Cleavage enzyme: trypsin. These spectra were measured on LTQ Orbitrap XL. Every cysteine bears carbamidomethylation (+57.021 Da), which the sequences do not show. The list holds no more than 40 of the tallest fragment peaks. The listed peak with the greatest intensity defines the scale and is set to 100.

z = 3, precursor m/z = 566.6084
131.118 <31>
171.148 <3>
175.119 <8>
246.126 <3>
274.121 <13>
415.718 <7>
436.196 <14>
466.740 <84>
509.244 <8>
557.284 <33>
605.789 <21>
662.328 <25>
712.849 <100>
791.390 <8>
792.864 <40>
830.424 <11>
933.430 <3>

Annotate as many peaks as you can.
y1 = 175.119, a2 = 246.126, b2 = 274.121, y3 = 436.196, y7^2 = 466.740, y9^2 = 605.789, y10^2 = 662.328, y11^2 = 712.849, y12^2 = 792.864

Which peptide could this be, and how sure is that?
1. LCTIYDKRPDTCR	0.99

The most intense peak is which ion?
At m/z 712.849 the ion is y11^2, which denotes the last 11 residues (TIYDKRPDTCR), charge 2+.

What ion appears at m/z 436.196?
It is y3 at m/z 436.196: the last 3 residues (TCR), charge 1+.

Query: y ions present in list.
y1, y3, y7, y9, y10, y11 and y12.

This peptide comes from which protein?
Fe-S-oxidoreductase (PP_5042, Q88CY7), residues 107 to 119.